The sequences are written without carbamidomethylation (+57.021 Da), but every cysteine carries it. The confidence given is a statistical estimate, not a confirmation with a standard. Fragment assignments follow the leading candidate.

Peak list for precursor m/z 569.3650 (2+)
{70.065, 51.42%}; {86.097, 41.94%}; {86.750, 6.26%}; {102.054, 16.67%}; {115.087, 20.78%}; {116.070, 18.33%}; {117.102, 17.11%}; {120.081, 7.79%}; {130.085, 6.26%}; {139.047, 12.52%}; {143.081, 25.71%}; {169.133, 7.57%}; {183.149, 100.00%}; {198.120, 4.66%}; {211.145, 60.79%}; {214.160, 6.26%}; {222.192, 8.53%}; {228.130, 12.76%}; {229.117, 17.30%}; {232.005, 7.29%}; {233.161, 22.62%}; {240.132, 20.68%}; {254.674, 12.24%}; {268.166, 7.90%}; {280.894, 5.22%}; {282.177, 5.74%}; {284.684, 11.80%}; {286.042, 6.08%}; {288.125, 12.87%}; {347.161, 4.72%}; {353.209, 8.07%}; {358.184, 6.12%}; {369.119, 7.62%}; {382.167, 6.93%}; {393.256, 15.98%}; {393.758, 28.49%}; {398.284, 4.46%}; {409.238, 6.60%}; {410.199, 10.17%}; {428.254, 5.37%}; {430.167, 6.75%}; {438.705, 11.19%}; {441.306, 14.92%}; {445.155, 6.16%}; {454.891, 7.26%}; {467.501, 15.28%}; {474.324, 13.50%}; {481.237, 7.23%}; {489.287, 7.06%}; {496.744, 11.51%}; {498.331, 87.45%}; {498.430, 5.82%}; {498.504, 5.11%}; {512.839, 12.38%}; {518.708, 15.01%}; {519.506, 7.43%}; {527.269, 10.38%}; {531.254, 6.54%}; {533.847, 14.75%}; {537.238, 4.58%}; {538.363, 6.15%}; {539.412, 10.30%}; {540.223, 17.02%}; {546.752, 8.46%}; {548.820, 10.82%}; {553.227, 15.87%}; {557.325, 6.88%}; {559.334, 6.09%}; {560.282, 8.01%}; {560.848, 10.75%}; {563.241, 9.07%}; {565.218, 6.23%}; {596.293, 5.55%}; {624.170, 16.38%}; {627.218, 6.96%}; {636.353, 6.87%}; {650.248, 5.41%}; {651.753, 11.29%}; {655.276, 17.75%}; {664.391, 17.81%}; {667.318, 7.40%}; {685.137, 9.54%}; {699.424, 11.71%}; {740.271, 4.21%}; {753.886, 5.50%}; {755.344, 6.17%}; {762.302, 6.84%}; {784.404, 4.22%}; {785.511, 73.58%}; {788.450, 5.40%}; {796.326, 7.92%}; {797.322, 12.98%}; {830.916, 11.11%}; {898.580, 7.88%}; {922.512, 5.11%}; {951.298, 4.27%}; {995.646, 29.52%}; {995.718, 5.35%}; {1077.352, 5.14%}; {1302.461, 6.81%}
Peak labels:
immonium P: 70.065
immonium L/I: 86.097
a2: 115.087
y1-NH3: 130.085
b2: 143.081
b3: 240.132
int(APL): 282.177
y7++: 393.256
int(TILL): 441.306
y4: 474.324
y9++: 498.331
y10++: 533.847
precursor-NH3++: 560.848
b7: 664.391
y7: 785.511
y8: 898.580
y9: 995.646
ID: AAPLPTILLTK, confident, 98%
Molecular formula: C54H96N12O14 | Calculated monoisotopic mass: 1136.7169 Da | Precursor error: -1.3 ppm | Explained intensity: 34% | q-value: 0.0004 | Organism: Haloferax mediterranei

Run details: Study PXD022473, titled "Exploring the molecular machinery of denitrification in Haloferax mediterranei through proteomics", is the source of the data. This one is from Haloferax mediterranei ATCC 33500. Experimental condition: strain: R-4 (ATCC 33500); material: membrane fraction (detergent micelles); genotype: wild type; treatment: anaerobic with 50 mM nitrate (denitrifying); time: 6 days anaerobic incubation; medium: 20% salt water with 0.5% yeast extract; extract: Triton X-100 solubilised membrane proteins; method: reversed-phase peptide LC, positive ESI QTOF, Auto MS/MS. enzyme=trypsin. Fragmentation = CID.